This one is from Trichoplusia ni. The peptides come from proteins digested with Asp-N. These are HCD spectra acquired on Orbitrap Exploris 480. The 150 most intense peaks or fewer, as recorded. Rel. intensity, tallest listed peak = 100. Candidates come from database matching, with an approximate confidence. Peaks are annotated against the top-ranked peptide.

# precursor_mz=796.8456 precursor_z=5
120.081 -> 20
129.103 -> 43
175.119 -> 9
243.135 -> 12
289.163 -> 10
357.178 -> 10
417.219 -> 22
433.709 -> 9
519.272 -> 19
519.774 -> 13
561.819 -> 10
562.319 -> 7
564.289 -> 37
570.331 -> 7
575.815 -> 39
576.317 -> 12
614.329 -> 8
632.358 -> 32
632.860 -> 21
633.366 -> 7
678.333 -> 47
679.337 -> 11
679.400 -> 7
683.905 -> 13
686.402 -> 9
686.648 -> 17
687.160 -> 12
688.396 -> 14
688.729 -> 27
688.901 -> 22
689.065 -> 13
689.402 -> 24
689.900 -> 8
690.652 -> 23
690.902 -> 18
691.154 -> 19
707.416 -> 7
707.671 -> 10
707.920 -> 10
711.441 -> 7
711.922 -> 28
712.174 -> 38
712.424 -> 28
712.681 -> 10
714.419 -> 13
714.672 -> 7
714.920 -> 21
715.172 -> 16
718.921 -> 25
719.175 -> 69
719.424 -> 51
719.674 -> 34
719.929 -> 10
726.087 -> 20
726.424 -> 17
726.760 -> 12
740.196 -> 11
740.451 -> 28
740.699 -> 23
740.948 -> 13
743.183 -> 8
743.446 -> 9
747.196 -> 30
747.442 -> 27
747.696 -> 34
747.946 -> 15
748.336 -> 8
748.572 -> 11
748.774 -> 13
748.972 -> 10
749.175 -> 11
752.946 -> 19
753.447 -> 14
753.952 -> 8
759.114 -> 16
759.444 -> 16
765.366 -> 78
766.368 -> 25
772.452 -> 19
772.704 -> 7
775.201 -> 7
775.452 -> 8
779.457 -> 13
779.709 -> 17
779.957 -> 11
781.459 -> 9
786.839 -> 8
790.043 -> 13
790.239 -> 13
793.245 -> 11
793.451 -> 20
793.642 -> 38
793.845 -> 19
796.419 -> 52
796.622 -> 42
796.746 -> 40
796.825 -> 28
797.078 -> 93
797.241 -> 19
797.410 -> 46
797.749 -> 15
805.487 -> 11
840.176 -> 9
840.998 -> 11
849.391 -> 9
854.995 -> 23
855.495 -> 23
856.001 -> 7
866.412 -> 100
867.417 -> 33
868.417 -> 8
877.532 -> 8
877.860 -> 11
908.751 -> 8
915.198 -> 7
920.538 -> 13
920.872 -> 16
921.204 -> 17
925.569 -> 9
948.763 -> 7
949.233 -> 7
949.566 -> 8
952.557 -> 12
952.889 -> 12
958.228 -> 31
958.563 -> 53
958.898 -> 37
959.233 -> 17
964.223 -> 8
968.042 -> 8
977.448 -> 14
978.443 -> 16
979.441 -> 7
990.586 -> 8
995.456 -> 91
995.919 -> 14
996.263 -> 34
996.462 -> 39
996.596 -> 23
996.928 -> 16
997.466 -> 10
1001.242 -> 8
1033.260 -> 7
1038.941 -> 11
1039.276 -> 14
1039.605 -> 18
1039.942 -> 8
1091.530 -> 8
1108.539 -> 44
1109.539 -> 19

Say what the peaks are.
175.119: y1, 289.163: y2, 417.219: y3, 564.289: y4, 678.333: y5, 765.366: y6, 866.412: y7, 433.709: y7^2, 995.456: y8, 1108.539: y9, 519.272: b9^2, 575.815: b10^2, 632.358: b11^2, 688.901: b12^2, 752.946: b13^2, 781.459: b14^2, 854.995: b15^2, 570.331: b15^3, 968.042: b17^2, 688.396: b18^3, 726.087: b19^3, 759.114: b20^3, 920.538: b24^3, 958.228: b25^3, 995.919: b26^3, 1038.941: b27^3, 748.336: y6-NH3, 849.391: y7-NH3, 977.448: y8-H2O, 772.452: b14-H2O^2, 793.245: p-H2O^5, 793.451: p-NH3^5, 243.135: internal EL, 357.178: internal LNE, 120.081: imm F, 519.774: b9^2 M+1, 576.317: b10^2 M+1, 632.860: b11^2 M+1, 633.366: b11^2 M+2, 679.337: y5 M+1, 688.729: b18^3 M+1, 689.065: b18^3 M+2, 689.402: b18^3 M+3, 726.424: b19^3 M+1, 726.760: b19^3 M+2, 753.447: b13^2 M+1, 753.952: b13^2 M+2, 759.444: b20^3 M+1, 766.368: y6 M+1, 855.495: b15^2 M+1, 856.001: b15^2 M+2, 867.417: y7 M+1, 868.417: y7 M+2, 920.872: b24^3 M+1, 921.204: b24^3 M+2, 958.563: b25^3 M+1, 958.898: b25^3 M+2, 959.233: b25^3 M+3, 978.443: y8-H2O M+1, 979.441: y8-H2O M+2, 996.462: y8 M+1, 997.466: y8 M+2, 1039.276: b27^3 M+1, 1039.605: b27^3 M+2, 1039.942: b27^3 M+3, 1109.539: y9 M+1

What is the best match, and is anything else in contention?
DSLKQKAEHLIIKGFPEKIVKLNELLETSNFQNR
Estimated confidence: 99%

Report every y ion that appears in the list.
y1, y2, y3, y4, y5, y6, y7, y8 and y9.

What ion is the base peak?
The peak at m/z 866.412 is y7: the last 7 residues (TSNFQNR), charge 1+.